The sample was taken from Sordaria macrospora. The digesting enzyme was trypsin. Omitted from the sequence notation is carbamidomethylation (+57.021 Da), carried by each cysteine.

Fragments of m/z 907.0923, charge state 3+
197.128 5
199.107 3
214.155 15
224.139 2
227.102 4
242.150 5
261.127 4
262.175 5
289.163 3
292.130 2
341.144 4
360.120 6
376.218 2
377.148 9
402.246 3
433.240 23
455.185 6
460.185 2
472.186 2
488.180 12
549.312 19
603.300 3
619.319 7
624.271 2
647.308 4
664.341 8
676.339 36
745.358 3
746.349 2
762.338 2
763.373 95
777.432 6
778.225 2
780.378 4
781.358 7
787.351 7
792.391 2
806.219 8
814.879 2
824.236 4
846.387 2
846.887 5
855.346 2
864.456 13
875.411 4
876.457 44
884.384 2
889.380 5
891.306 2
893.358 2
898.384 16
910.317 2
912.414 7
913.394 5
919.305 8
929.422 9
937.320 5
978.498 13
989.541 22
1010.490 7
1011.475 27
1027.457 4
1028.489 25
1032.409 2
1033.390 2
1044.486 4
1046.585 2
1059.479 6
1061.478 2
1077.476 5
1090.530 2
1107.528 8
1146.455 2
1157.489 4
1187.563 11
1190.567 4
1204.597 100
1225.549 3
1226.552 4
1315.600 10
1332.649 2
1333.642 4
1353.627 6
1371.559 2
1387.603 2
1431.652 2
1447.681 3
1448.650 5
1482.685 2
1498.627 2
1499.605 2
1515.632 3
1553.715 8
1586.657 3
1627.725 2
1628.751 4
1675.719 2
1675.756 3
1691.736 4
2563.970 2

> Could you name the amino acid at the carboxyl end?
That is arginine (R).

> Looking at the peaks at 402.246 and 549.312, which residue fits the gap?
Peak-to-peak difference 147.066; matches phenylalanine (F), residue mass 147.068.

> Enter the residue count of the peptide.
23 residues in total.

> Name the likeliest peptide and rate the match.
QIYQAGHMVPM(+15.99)DQPENSLDFLNR (high)

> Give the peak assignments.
{"y2": 289.163, "y3": 402.246, "y4": 549.312, "y5": 664.341, "y6": 777.432, "y7": 864.456, "y8": 978.498, "y9": 1107.528, "y10": 1204.597, "y11": 1332.649, "y12": 1447.681, "y14 2+": 846.387, "b2": 242.150, "b8": 929.422, "b9": 1028.489, "b12": 1387.603, "y5-NH3": 647.308, "y9-NH3": 1090.530, "y10-NH3": 1187.563, "b2-H2O": 224.139, "b7-H2O": 780.378, "b7-NH3": 781.358, "b8-NH3": 912.414, "b9-H2O": 1010.490, "b9-NH3": 1011.475, "b13-NH3": 1498.627, "b19-NH3 2+": 1077.476, "a2": 214.155, "internal DQP": 341.144, "internal PM(+15.99)D": 360.120, "internal PM(+15.99)DQ": 488.180}

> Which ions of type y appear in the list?
y2, y3, y4, y5, y6, y7, y8, y9, y10, y11, y12 and y14.

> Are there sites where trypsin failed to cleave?
Missed sites: 0.